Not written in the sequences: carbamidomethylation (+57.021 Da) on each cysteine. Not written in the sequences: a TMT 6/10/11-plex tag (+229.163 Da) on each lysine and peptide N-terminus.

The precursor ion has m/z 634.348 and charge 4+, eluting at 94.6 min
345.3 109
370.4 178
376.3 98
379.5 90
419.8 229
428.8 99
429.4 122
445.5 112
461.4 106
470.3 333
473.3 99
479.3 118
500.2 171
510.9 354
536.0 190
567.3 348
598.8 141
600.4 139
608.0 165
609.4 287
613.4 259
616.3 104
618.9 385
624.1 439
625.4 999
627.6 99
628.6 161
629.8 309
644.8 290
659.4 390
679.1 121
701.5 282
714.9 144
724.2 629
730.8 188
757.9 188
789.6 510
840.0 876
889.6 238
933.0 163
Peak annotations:
y4 500.2
y6²⁺ +YK 510.9
y7²⁺ +L 567.3
y8²⁺ +L 624.1
y9²⁺ +A 659.4
y10²⁺ +E 724.2
y11²⁺ +M 789.6
y12²⁺ +T 840.0
y13²⁺ +V 889.6
y14²⁺ +S 933.0
b1 +D 345.3
b5²⁺ 379.5
b6²⁺ +V 428.8
b7²⁺ +T 479.3
b9²⁺ +ME 609.4
b10²⁺ +A 644.8
b11²⁺ +L 701.5
b12²⁺ +L 757.9
b9-H2O²⁺ 600.4
precursor-H2O⁴⁺ 629.8
Candidate sequences:
- DSHTSVTMEALLYKPIDR	confident
Modified residues: only the fixed ones; Chemical formula: C106[13C]8H186N26[15N]2O34S; Cleavages seen: 11 of 17; From protein: Active breakpoint cluster region-related protein (Abr, Q5SSL4); Location: 225-242; Taxon: Mus musculus; Neutral mass: 2533.363 Da; Residues the ladder does not order: S2-T4, Y13-K14, P15-R18

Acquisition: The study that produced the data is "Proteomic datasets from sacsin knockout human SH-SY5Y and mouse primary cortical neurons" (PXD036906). Organism(s): Mus musculus. Digestion of the proteins employed trypsin. The technique used to fragment the peptides was CID. Expect fragment mass errors of up to 0.5 m/z.